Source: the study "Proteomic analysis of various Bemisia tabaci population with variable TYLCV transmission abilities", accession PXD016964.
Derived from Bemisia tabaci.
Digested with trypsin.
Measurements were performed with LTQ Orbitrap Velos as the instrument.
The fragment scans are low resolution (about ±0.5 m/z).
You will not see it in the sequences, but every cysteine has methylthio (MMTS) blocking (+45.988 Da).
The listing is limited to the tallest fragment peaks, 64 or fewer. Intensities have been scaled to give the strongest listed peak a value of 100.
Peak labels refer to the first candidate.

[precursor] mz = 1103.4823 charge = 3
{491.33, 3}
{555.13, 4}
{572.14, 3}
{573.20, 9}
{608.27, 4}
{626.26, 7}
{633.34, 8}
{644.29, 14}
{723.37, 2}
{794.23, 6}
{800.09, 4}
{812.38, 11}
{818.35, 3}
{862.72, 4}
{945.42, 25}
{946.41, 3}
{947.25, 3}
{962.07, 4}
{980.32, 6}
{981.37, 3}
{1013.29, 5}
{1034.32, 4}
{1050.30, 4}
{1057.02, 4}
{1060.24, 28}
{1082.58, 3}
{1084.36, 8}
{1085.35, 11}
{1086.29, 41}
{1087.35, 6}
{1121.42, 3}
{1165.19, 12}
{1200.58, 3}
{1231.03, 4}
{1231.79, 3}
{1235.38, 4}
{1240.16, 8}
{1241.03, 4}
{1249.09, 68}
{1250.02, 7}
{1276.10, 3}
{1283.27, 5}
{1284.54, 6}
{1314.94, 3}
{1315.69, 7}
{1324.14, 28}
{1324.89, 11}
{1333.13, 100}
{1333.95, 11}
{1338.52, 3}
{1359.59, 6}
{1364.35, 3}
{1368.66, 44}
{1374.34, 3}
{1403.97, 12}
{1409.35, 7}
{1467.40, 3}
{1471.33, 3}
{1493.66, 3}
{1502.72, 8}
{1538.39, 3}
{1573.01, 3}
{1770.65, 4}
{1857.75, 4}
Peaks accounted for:
  491.33 y5
  633.34 y7
  818.35 y9
  1057.02 y22^2
  1165.19 y24^2
  1200.58 y25^2
  1249.09 y26^2
  1284.54 y27^2
  1333.13 y28^2
  1368.66 y29^2
  1403.97 y30^2
  573.20 b6
  644.29 b7
  812.38 b9
  980.32 b11
  1770.65 b19
  1857.75 b20
  1338.52 b28^2
  1502.72 b32^2
  1240.16 y26-H2O^2
  1324.14 y28-H2O^2
  1359.59 y29-H2O^2
  626.26 b7-H2O
  723.37 b8-H2O
  1085.35 b23-H2O^2
  1493.66 b32-H2O^2
  981.37 b11+i
Best candidate: AAETEAAPAPASESTSNGQSSENSSENAAADASAK, 99%
Modifications: none
Chemical formula: C129H206N40O62
Calculated mass: 3307.4196 Da
Explained intensity: 61%
Cleavages seen: 14 of 34
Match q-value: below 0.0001
Species: Bemisia tabaci
Measured neutral mass: 3307.425 Da
Residues whose order the peaks leave open: A1-E5, S12-E13, S14-Q19, S21-E26, N27-A28, D31-A32, S33-K35